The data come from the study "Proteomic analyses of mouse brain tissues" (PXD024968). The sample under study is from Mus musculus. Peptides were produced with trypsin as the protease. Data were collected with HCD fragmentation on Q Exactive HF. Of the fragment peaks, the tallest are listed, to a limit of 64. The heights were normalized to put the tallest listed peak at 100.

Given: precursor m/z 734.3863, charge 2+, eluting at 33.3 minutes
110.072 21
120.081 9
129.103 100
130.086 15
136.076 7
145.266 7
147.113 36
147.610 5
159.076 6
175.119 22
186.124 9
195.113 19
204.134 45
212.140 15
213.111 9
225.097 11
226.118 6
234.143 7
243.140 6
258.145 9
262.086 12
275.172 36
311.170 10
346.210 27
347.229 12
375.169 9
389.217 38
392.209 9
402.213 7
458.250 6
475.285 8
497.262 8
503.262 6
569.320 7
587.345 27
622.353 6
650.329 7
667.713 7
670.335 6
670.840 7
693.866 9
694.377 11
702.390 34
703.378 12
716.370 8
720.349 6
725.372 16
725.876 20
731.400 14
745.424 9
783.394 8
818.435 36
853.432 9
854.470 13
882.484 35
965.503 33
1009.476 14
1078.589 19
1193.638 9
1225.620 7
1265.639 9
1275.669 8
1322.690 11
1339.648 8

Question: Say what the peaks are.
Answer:
147.113	y1
204.134	y2
275.172	y3
346.210	y4
731.400	y8
818.435	y9
965.503	y10
1078.589	y11
1225.620	y12
1339.648	y13
670.335	y13^2+
503.262	b4
650.329	b5
1009.476	b9
129.103	y1-H2O
130.086	y1-NH3
186.124	y2-H2O
258.145	y3-NH3
1275.669	y13-CH4SO
226.118	b2-NH3
725.372	p-H2O^2+
725.876	p-NH3^2+
375.169	internal NM[+15.9949]L
120.081	imm F
670.840	y13^2+ isotope

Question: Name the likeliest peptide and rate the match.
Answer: KNM[+15.9949]LFSGTNIAAGK
ID confidence: almost certain
Alternative assignments: nothing close